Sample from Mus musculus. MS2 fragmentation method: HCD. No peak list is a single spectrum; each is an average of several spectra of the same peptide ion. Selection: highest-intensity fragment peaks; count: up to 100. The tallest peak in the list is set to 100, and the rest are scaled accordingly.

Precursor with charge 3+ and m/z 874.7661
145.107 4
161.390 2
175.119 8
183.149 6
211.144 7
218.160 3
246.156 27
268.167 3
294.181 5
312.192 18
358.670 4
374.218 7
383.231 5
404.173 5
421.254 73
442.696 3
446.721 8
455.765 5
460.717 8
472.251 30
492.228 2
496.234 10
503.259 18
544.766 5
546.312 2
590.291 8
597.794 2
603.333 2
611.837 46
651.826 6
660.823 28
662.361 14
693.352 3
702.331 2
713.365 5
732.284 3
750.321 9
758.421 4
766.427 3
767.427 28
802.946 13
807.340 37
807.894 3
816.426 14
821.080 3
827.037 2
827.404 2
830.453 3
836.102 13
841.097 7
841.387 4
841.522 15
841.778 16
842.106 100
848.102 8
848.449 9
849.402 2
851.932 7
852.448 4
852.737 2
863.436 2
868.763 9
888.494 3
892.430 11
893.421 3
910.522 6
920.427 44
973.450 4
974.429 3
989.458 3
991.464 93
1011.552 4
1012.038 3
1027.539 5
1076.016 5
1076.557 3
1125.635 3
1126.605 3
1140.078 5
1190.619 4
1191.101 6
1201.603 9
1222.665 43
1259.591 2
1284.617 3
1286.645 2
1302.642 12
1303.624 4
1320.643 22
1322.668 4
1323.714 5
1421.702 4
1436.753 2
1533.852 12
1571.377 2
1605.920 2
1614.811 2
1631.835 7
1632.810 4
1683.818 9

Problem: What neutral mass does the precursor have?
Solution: By the relation M = (m/z − 1.00728) × 3, M is 2621.276 Da.

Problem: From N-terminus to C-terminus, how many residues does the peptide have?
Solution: 21 amino acid residues.

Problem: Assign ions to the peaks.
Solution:
m/z 842.106: parent-H3PO4+++
m/z 991.464: b8
m/z 421.254: y6++
m/z 611.837: y10-H3PO4++
m/z 920.427: b7
m/z 1222.665: y10-H3PO4
m/z 807.340: b6
m/z 472.251: y4
m/z 767.427: y13-H3PO4++
m/z 660.823: y10++
m/z 246.156: b1
m/z 1320.643: y10
m/z 503.259: b3
m/z 312.192: int PLT
m/z 662.361: y11-H3PO4++
m/z 816.426: y13++
m/z 802.946: y14-H3PO4++
m/z 1302.642: b11
m/z 1533.852: y13-H3PO4
m/z 892.430: a7
m/z 496.234: y7-NH3++
m/z 1201.603: b10
m/z 868.763: parent-H2O+++
m/z 750.321: b5
m/z 1683.818: b15-H3PO4
m/z 590.291: b4
m/z 175.119: y1
m/z 211.144: int PL
m/z 374.218: b2
m/z 851.932: y14++
m/z 1631.835: y13
m/z 183.149: int PL-CO
m/z 651.826: y10-H2O++
m/z 910.522: y7-H3PO4
m/z 455.765: y7-H3PO4++
m/z 1323.714: y11-H3PO4
m/z 1140.078: b19-H3PO4++
m/z 1076.016: b17++
m/z 383.231: int APLT
m/z 294.181: int PLT-H2O
m/z 973.450: b8-H2O
m/z 145.107: tag ion
m/z 1421.702: y11
m/z 852.448: y14++ 13C
m/z 1303.624: y10-NH3
m/z 1011.552: y18-H3PO4++
m/z 1012.038: y18-H3PO4++ 13C
m/z 1284.617: b11-H2O
m/z 218.160: a1
m/z 893.421: a7 13C
m/z 1125.635: y9-H3PO4
m/z 807.894: y13-NH3++
m/z 974.429: b8-NH3
m/z 702.331: y11-H2O++
m/z 1614.811: b14
m/z 849.402: int PSQS[Phospho]PK[iTRAQ4plex]

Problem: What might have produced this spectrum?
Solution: [iTRAQ4plex]-TQESC[Carbamidomethyl]GIAPLTPSQS[Phospho]PK[iTRAQ4plex]PEAR, 0.98

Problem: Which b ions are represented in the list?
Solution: b1, b2, b3, b4, b5, b6, b7, b8, b10, b11, b14 and b17.

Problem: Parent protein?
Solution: Heat shock 70 kDa protein 12B (Hspa12b, Q9CZJ2), residues 32 to 52.

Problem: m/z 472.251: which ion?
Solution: m/z: 472.251 | Ion: y4 | Description: the last 4 residues (PEAR), charge 1+